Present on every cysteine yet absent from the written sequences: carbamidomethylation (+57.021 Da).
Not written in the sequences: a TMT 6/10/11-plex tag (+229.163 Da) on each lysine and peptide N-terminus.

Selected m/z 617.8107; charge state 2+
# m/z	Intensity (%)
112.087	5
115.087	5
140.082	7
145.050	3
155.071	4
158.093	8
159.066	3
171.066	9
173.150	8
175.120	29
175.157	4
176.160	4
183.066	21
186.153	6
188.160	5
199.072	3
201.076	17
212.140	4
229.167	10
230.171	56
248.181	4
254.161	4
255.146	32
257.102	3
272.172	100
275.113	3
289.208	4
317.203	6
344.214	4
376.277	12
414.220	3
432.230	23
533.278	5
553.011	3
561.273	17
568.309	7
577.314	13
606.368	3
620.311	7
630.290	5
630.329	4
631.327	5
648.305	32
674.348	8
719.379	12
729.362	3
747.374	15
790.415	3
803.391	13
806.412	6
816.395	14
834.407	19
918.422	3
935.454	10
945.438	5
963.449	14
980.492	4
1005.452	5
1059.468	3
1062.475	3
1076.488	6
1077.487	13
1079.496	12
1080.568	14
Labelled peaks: 175.120 y1 +R, 272.172 y2 +P, 674.348 y6, 803.391 y7 +E, 918.422 y8 +N[+0.9840], 317.203 b1 +S, 432.230 b2 +N[+0.9840], 561.273 b3 +E, 648.305 b4 +S, 747.374 b5 +V, 834.407 b6 +S, 963.449 b7 +E, 158.093 y1-NH3, 254.161 y2-H2O, 255.146 y2-NH3, 414.220 b2-H2O, 630.290 b4-H2O, 729.362 b5-H2O, 816.395 b6-H2O, 945.438 b7-H2O, 289.208 a1, 533.278 a3, 620.311 a4, 719.379 a5, 806.412 a6, 935.454 a7, 112.087 imm. R-NH3, 230.171 tag ion
Best match: SN[+0.9840]ESVSEPR [99%]
Modified residues: deamidation on N2; Chemical formula: C47[13C]4H84N13[15N]O21; Precursor mass error: +2.3 ppm; Source protein: Zinc transporter ZIP6 (Slc39a6, Q8C145); Protein positions: 249-257; Measured neutral mass: 1233.607 Da; Residues the ladder does not order: none

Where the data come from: Species sampled: Mus musculus. The sample: strain: C57BL/6J; material: pancreatic islets.